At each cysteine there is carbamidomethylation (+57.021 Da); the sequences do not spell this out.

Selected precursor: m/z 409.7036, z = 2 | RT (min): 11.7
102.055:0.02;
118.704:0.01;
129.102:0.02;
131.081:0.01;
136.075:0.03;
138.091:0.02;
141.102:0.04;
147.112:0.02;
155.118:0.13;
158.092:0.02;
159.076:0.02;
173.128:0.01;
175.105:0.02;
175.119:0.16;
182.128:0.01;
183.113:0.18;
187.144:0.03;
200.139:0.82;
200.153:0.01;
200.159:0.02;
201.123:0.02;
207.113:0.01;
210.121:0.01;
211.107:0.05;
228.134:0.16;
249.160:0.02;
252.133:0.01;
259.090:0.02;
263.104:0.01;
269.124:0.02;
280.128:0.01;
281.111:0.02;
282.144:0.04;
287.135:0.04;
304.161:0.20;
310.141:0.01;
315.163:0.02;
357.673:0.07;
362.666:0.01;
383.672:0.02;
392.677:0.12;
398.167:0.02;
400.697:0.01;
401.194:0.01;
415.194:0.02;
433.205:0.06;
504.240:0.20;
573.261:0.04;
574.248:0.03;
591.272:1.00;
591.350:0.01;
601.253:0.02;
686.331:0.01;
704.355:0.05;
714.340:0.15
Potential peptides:
  NLSAEER (99%)
PTMs: none
Elemental formula: C32H55N11O14
Mass error: -0.4 ppm
Backbone bonds with an ion: 6 of 6
Residues the ladder does not order: none
Peak assignments:
ion	m/z
E immonium	102.055
int. SA-CO	131.081
y1-NH3	158.092
int. SA	159.076
int. LS-CO	173.128
y1	175.119
int. LS-H2O	183.113
a2	200.139
int. LS	201.123
b2-H2O	210.121
b2-NH3	211.107
b2	228.134
int. EE	259.090
y2-NH3	287.135
y2	304.161
b3	315.163
precursor-H2O++	400.697
precursor-NH3++	401.194
y3-H2O	415.194
y3	433.205
y4	504.240
y5-H2O	573.261
y5-NH3	574.248
y5	591.272
y6	704.355

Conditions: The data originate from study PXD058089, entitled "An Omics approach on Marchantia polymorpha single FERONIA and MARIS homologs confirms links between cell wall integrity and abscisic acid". This one is from Marchantia polymorpha. Experimental condition: run type: fraction series; material: thallus with rhizoids; pooled conditions: Tak-1, Tak-2, Mpfer-1, Mpmri-1; extract: strong cation exchange fractionation; fraction: SCX fraction 6. Cleavage enzyme: trypsin. The mass spectrometer used was Q Exactive Plus, with HCD as the fragmentation method.